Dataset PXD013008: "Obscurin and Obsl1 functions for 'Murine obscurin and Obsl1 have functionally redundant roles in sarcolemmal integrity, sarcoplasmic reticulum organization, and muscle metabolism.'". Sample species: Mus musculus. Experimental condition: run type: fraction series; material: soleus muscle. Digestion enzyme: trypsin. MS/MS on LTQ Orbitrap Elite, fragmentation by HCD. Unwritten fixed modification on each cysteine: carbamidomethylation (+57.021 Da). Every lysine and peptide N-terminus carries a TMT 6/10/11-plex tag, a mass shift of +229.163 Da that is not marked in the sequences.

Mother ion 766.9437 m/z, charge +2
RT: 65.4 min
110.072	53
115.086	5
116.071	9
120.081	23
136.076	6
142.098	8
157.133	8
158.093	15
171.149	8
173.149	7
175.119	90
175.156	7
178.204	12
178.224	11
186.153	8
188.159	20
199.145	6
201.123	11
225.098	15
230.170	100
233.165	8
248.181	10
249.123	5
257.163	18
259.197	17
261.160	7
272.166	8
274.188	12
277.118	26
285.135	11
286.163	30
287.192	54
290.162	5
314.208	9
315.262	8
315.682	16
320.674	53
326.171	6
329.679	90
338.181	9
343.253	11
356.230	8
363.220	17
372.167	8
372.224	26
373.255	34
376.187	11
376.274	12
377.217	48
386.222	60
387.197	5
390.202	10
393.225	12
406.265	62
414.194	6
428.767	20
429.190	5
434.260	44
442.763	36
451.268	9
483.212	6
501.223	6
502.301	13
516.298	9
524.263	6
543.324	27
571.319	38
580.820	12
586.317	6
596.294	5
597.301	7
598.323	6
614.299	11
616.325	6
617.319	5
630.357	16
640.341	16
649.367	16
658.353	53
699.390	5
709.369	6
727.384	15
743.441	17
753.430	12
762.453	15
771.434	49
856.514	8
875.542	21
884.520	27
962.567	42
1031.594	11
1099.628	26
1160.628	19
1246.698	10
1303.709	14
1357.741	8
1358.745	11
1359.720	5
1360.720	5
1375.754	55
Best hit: GFHSLIFEVVR - 99%
Modified residues: only the fixed ones; Formula: C70[13C]4H114N17[15N]O17; Mass error: +1.0 ppm; Matched intensity: 67%; Bonds covered: 10 of 10; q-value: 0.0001; Source protein: Myotilin (Myot, Q9JIF9); Location: 302-312; Observed mass: 1531.873 Da; Order not shown by the fragments: none
Matched peaks:
110.072	Imm-H
120.081	Imm-F
158.093	y_1-NH3
171.149	VV-CO internal
175.119	y_1
199.145	VV internal
201.123	SL internal
225.098	HS internal
230.170	intact tag
233.165	IF-CO internal
249.123	FE-CO internal
257.163	y_2-NH3
259.197	a_1
261.160	IF internal
274.188	y_2
277.118	FE internal
285.135	FH internal
287.192	b_1
314.208	SLI internal
338.181	HSL internal
356.230	y_3-NH3
372.167	FHS internal
373.255	y_3
376.187	FEV internal
377.217	b_5-H2O++
386.222	b_5++
390.202	IFE internal
406.265	a_2
434.260	b_2
442.763	b_6++
451.268	HSLI internal
502.301	y_4
516.298	b_7++
543.324	a_3
571.319	b_3
580.820	b_8++
630.357	b_9++
640.341	b_4-H2O
649.367	y_5
658.353	b_4
743.441	a_5
753.430	b_5-H2O
762.453	y_6
771.434	b_5
875.542	y_7
884.520	b_6
962.567	y_8
1031.594	b_7
1099.628	y_9
1160.628	b_8
1246.698	y_10